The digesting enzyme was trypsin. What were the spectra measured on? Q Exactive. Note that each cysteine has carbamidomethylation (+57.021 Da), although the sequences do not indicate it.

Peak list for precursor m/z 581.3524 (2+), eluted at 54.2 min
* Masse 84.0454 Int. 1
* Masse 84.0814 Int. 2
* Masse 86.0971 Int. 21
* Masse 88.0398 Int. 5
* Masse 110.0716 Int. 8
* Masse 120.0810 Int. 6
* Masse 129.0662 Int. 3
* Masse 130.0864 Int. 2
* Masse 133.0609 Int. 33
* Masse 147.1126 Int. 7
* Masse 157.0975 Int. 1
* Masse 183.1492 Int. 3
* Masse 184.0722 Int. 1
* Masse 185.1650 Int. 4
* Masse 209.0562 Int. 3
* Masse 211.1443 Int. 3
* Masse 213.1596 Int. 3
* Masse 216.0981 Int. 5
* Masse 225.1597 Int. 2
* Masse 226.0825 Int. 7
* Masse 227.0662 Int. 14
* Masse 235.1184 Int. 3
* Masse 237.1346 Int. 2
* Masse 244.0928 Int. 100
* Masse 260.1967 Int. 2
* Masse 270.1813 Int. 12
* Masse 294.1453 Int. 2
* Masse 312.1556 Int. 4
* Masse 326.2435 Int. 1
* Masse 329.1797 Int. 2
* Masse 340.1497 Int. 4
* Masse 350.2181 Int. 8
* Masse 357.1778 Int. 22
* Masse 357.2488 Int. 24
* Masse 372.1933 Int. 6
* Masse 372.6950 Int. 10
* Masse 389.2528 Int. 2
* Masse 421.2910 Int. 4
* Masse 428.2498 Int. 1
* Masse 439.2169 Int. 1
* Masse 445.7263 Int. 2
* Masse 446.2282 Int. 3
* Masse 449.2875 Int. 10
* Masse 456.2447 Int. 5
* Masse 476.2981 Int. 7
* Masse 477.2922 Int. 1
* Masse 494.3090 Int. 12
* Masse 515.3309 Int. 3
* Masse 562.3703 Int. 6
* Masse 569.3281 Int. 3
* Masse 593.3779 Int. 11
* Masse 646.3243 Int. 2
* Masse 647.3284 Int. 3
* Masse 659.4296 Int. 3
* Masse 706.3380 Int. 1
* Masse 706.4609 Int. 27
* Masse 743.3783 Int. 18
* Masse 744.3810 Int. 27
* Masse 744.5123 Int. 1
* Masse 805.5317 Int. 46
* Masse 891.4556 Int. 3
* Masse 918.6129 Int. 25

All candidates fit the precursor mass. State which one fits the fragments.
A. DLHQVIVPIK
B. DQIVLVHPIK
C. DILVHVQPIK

B
Totals of matched b and y ions: 3 for A, 12 for B and 3 for C.

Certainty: very strong
Fragment assignments: 147.11 (y1), 260.20 (y2), 357.25 (y3), 494.31 (y4), 593.38 (y5), 706.46 (y6), 805.53 (y7), 918.61 (y8), 244.09 (b2), 357.18 (b3), 456.24 (b4), 569.33 (b5), 130.09 (y1-17), 476.30 (y4-18), 515.33 (y9-17^2), 226.08 (b2-18), 227.07 (b2-17), 340.15 (b3-17), 439.22 (b4-17), 88.04 (a1), 216.10 (a2), 329.18 (a3), 428.25 (a4), 183.15 (int PI-28), 185.17 (int IV-28), 211.14 (int PI), 213.16 (int IV), 235.12 (int HP), 237.13 (int VH), 326.24 (int IVL), 350.22 (int LVH), 449.29 (int VLVH), 84.05 (Imm-Q-17), 84.08 (Imm-K-17), 86.10 (Imm-L/I), 110.07 (Imm-H)